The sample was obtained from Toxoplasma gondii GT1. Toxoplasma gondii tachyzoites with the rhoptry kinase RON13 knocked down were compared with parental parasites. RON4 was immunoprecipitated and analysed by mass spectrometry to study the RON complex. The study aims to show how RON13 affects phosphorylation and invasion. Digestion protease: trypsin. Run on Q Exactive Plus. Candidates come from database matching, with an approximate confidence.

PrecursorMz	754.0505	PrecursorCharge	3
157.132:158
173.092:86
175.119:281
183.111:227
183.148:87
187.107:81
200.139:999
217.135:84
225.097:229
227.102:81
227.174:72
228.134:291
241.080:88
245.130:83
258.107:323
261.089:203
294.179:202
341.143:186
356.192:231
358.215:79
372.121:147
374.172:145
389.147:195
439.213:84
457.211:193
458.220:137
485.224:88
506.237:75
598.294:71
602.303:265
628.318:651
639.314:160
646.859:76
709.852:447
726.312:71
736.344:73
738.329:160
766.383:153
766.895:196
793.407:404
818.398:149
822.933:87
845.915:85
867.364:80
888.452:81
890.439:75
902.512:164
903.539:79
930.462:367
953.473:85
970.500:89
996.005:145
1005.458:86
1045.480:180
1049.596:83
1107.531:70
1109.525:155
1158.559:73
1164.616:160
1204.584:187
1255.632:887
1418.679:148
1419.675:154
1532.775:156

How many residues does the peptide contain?
18 residues in total.

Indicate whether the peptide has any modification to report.
No.

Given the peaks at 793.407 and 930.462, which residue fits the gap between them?
The gap equals 137.055 and corresponds to histidine (H), which has a residue mass of 137.059.

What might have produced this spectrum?
* NLQEMILYPIDHPEKYEK 99%

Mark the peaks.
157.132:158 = ?
173.092:86 = ?
175.119:281 = ?
183.111:227 = ?
183.148:87 = ?
187.107:81 = ?
200.139:999 = a2+
217.135:84 = int MI-CO
225.097:229 = ?
227.102:81 = int PE
227.174:72 = int IL
228.134:291 = b2+
241.080:88 = ?
245.130:83 = int MI
258.107:323 = int QE
261.089:203 = int EM
294.179:202 = ?
341.143:186 = ?
356.192:231 = b3+
358.215:79 = int MIL
372.121:147 = ?
374.172:145 = int EMI
389.147:195 = int QEM
439.213:84 = y3+
457.211:193 = ?
458.220:137 = ?
485.224:88 = ?
506.237:75 = ?
598.294:71 = ?
602.303:265 = ?
628.318:651 = y10++
639.314:160 = ?
646.859:76 = ?
709.852:447 = y11++
726.312:71 = ?
736.344:73 = ?
738.329:160 = ?
766.383:153 = y12++
766.895:196 = ?
793.407:404 = y6+
818.398:149 = ?
822.933:87 = y13++
845.915:85 = ?
867.364:80 = ?
888.452:81 = y14++
890.439:75 = ?
902.512:164 = ?
903.539:79 = ?
930.462:367 = y7+
953.473:85 = ?
970.500:89 = ?
996.005:145 = ?
1005.458:86 = ?
1045.480:180 = y8+
1049.596:83 = ?
1107.531:70 = ?
1109.525:155 = ?
1158.559:73 = y9+
1164.616:160 = ?
1204.584:187 = ?
1255.632:887 = y10+
1418.679:148 = y11+
1419.675:154 = y11+ isotope
1532.775:156 = ?

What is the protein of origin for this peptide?
Cell division protein CDC48CY (TGGT1_273090, A0A125YX44), residues 494 to 511.

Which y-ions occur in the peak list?
y3, y6, y7, y8, y9, y10, y11, y12, y13 and y14.

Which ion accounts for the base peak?
That's a2+ at m/z 200.139, in other words the first 2 residues (NL), charge 1+, minus CO.

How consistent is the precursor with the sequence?
By calculation the m/z is 754.0488, which means an error of +2.3 ppm.